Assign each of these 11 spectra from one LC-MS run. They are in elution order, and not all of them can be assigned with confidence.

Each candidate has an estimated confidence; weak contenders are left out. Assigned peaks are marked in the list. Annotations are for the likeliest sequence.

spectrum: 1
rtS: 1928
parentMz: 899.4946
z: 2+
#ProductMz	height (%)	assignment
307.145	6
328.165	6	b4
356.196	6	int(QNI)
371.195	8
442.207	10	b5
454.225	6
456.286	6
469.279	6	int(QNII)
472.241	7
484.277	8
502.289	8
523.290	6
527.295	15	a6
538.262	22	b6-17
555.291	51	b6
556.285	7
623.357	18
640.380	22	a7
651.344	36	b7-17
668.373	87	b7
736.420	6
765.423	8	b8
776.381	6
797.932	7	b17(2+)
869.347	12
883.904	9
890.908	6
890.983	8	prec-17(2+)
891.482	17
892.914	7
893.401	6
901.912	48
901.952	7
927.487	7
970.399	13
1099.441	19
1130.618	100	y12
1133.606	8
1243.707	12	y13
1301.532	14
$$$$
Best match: GAAQNIIPSSTGAAK[Carbamidomethyl]AVGK, very low

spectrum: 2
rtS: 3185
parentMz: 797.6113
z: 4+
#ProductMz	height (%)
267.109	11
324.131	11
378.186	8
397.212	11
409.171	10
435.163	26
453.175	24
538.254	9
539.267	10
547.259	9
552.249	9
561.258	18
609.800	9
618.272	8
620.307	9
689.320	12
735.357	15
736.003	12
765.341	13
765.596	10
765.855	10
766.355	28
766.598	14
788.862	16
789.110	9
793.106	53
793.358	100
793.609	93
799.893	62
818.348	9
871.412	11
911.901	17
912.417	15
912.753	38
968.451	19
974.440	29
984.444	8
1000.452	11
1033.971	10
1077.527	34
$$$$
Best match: unassigned

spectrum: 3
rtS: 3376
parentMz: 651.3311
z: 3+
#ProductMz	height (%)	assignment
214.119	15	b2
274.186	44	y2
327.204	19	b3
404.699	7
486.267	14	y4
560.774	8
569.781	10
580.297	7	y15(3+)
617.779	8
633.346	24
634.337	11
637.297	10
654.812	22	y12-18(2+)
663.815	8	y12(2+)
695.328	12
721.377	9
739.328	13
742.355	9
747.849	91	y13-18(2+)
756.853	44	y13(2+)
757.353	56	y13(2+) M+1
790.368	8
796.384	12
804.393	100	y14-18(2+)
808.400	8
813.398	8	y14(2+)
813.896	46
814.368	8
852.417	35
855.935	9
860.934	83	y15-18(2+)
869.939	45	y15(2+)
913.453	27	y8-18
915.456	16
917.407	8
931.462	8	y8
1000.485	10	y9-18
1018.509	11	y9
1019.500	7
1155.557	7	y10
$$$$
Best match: NVIIWGNHSST[Dehydrated]QFPDVR, low; else NVIIWGNHSS[Dehydrated]TQFPDVR, very low
The site of the modification is ambiguous.

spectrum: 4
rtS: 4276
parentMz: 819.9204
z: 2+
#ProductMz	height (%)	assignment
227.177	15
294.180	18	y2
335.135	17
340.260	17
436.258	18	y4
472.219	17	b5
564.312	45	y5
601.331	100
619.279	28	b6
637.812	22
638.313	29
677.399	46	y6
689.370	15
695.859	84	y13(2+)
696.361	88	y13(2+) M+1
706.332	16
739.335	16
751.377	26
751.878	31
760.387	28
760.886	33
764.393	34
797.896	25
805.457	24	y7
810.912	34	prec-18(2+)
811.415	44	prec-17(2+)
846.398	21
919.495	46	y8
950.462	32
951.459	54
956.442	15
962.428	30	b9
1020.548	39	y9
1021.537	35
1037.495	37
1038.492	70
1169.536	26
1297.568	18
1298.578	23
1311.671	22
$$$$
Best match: FTPGS[Dehydrated]FTNQIQAAFK, low; else FT[Dehydrated]PGSFTNQIQAAFK, very low
The site of the modification is ambiguous.

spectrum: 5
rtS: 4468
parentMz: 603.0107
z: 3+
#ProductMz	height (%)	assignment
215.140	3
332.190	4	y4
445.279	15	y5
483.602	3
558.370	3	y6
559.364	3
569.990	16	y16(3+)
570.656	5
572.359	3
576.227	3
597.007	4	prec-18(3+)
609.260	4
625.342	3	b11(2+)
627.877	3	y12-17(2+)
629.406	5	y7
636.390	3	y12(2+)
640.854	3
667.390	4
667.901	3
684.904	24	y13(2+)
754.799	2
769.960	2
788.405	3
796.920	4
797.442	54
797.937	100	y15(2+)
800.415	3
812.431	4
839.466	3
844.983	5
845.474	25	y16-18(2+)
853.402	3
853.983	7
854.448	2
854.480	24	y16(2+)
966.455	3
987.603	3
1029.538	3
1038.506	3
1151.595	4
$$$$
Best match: VLEN[Ammonia-loss]PERPFLAILGGAK, low

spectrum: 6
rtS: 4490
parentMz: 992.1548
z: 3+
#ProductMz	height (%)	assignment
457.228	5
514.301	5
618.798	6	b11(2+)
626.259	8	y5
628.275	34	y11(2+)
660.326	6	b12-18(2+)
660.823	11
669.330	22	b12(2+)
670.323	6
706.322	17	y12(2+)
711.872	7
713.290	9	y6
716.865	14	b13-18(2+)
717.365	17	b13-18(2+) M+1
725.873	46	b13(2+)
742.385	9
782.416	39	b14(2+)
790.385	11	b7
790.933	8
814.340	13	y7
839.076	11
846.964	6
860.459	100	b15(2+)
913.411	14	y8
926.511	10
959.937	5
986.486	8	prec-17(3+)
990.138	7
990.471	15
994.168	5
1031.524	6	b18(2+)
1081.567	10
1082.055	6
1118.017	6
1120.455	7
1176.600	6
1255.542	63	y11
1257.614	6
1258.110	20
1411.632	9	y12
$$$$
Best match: SLSEHHVFLEGTLLK[Formyl]PNMVTSGFDC[Carbamidomethyl]K, low

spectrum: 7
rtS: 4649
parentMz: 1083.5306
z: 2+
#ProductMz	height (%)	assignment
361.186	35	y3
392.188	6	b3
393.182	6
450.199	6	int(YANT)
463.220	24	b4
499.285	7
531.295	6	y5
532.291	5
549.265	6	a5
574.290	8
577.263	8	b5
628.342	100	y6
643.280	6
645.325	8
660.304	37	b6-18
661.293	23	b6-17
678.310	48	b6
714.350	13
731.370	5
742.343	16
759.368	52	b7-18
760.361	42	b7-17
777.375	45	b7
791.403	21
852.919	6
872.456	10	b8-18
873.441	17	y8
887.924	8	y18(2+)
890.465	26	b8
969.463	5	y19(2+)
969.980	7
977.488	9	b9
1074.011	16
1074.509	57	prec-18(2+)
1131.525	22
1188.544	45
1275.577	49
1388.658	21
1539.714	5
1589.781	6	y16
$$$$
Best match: DLYANTVLSGGTTMNPGIADR, medium

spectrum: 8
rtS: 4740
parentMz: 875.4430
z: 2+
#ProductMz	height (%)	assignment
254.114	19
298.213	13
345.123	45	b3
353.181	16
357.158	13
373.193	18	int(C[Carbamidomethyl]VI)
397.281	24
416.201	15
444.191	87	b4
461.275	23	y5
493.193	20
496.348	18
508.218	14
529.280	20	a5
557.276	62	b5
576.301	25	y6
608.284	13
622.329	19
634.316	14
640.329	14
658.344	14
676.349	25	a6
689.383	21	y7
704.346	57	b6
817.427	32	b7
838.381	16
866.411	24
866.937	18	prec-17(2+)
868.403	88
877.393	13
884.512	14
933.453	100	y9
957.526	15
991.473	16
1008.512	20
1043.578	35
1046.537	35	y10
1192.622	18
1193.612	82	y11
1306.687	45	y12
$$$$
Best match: AP[Oxidation]C[Carbamidomethyl]VIFIDEIDSVGAK, medium

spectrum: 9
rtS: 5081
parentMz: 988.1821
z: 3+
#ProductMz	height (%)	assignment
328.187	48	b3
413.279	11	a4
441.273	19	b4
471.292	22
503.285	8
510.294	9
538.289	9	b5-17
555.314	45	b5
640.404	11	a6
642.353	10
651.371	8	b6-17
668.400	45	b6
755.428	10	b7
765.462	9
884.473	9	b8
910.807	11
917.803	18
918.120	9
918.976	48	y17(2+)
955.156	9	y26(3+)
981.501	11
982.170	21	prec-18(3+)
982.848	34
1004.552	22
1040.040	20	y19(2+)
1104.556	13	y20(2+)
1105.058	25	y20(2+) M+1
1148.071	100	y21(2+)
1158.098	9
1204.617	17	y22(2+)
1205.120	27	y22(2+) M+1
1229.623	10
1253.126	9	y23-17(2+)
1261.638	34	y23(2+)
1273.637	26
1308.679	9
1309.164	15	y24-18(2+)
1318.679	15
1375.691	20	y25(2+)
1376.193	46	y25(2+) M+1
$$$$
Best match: VIDINLSELEPHVNGPFT[Dehydrated]PDLAHPIDK, very low; else VIDINLSELEPHVNGPFTPDLAHPID[Dehydrated]K, very low; else VIDINLSELEPHVNGPFTPD[Dehydrated]LAHPIDK, very low
The site of the modification is ambiguous.

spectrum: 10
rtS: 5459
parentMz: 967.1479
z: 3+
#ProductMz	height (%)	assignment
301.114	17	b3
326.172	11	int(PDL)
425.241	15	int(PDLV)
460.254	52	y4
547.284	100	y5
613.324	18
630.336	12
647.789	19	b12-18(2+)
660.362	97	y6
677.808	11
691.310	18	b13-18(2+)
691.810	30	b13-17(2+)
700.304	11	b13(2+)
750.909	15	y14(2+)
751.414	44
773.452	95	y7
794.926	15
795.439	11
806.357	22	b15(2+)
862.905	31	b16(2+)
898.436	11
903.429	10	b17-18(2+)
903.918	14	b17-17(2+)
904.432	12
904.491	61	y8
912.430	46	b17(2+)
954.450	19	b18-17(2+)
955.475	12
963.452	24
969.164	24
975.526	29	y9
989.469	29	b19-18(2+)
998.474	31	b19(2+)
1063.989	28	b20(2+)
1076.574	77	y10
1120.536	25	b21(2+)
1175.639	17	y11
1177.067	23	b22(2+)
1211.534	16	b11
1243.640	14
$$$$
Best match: NDANPQTH[Oxidation]AFVTSPDLVTAMILSGDLR, very low; else NDANP[Oxidation]QTHAFVTSPDLVTAMILSGDLR, very low
The site of the modification is ambiguous.

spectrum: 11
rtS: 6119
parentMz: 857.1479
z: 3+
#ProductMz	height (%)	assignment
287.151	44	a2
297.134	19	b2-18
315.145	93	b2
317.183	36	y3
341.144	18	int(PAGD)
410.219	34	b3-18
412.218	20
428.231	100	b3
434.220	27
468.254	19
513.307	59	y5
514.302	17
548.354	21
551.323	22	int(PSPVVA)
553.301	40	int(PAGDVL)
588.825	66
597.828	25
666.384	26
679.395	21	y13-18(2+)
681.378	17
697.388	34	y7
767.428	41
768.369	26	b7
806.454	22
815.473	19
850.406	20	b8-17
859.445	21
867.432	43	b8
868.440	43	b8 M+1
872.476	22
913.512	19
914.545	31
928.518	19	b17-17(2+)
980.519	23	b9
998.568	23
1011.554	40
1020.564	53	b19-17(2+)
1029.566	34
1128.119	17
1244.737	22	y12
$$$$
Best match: QWLPAGDVLLTMIAIHLPSPVVAQ, fairly high

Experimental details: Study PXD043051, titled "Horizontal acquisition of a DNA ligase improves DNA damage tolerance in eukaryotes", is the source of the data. The sample under study is from Adineta vaga. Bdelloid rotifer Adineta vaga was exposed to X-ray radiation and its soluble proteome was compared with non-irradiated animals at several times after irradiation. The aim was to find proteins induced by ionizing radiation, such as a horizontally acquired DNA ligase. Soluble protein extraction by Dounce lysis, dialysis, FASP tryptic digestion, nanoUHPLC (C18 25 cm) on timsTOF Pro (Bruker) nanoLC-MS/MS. Conditions of this sample: material: whole animal soluble protein extract. The proteins underwent trypsin digestion. These spectra were measured on timsTOF Pro.